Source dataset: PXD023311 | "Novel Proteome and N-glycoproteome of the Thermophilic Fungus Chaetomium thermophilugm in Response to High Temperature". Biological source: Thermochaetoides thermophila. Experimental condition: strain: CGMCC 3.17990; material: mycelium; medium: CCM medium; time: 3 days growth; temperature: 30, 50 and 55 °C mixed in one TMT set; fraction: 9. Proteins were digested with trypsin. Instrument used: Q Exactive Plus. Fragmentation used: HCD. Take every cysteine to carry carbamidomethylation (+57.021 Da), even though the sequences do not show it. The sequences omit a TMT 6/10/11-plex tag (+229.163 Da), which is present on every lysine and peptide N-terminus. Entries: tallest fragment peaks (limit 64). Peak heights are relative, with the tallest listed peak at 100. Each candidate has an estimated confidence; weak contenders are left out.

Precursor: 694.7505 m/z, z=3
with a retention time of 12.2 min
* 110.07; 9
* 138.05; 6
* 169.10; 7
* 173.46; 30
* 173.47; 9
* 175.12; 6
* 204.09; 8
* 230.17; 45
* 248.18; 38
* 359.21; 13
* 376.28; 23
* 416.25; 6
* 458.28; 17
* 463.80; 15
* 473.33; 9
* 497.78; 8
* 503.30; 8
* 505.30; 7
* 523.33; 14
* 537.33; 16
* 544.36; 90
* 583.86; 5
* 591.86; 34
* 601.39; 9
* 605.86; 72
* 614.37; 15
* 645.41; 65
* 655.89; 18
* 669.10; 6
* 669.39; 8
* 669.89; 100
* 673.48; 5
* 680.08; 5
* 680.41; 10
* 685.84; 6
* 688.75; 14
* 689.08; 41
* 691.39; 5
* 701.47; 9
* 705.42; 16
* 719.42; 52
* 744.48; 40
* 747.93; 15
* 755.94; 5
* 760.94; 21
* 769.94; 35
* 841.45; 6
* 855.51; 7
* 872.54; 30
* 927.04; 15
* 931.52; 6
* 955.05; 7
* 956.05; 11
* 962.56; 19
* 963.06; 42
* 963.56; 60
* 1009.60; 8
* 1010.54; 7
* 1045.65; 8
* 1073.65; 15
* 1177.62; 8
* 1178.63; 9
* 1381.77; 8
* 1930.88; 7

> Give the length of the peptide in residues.
Residue count: 13.

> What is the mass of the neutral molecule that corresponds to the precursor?
A neutral mass of 2081.230 Da follows from (m/z − 1.00728) × 3.

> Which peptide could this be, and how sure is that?
GGKPQFHQVTPAK
Confidence: 0.99

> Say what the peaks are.
H immonium 110.07
int. PA 169.10
cleaved tag 230.17
y1 376.28
b5++ 463.80
y7++ 505.30
b6++ 537.33
y3 544.36
b7++ 605.86
y4 645.41
b8++ 669.89
a3 673.48
parent-H2O+++ 688.75
parent-NH3+++ 689.08
y10++ 691.39
b3 701.47
b9++ 719.42
y5 744.48
b10-H2O++ 760.94
b10++ 769.94
y6-NH3 855.51
y6 872.54
y7 1009.60
a6 1045.65
b6 1073.65
y10 1381.77

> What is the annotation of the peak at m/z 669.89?
mz=669.89; ion=b8++; description=the first 8 residues (GGKPQFHQ), charge 2+

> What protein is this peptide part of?
Amidophosphoribosyltransferase (CTHT_0062440, G0SE51, Chaetomium thermophilum), residues 243 to 255.